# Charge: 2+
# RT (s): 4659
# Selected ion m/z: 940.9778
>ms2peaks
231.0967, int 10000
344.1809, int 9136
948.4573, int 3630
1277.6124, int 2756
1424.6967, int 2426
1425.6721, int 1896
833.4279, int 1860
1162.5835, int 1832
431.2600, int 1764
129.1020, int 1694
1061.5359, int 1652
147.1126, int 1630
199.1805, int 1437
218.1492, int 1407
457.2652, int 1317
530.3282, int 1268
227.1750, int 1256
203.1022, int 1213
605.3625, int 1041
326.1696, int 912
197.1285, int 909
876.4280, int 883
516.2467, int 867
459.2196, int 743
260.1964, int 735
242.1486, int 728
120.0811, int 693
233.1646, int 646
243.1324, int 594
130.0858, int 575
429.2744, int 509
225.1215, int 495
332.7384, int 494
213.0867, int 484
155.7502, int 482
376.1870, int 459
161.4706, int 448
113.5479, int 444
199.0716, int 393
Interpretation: TELLFDTIDSSEVNVAK
Conf.: high
Elemental formula: C82H133N19O31; Monoisotopic mass: 1879.9415 Da; Error: -0.2 ppm; Intensity explained: 82%; Backbone bonds with an ion: 12 of 16; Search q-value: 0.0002; Residues the ladder does not order: T1-E2, S10-E12, N14-V15
Peak annotations:
120.0811 imm(F)
129.1020 y1-H2O+
130.0858 y1-NH3+
147.1126 y1+
199.1805 internal LL-CO
203.1022 a2+
213.0867 b2-H2O+
218.1492 y2+
225.1215 internal EL-H2O
227.1750 internal LL
231.0967 b2+
243.1324 internal EL
326.1696 b3-H2O+
344.1809 b3+
376.1870 internal LFD
431.2600 y4+
457.2652 b4+
530.3282 y5+
833.4279 y8+
948.4573 y9+
1061.5359 y10+
1162.5835 y11+
1277.6124 y12+
1424.6967 y13+

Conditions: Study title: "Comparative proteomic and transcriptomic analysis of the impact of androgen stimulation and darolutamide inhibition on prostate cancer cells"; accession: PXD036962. Taxon: Homo sapiens. Sample details: strain: VCaP; material: prostate cancer cell line. Peptides were produced with trypsin as the protease. Spectra were recorded on Q Exactive Plus using HCD fragmentation.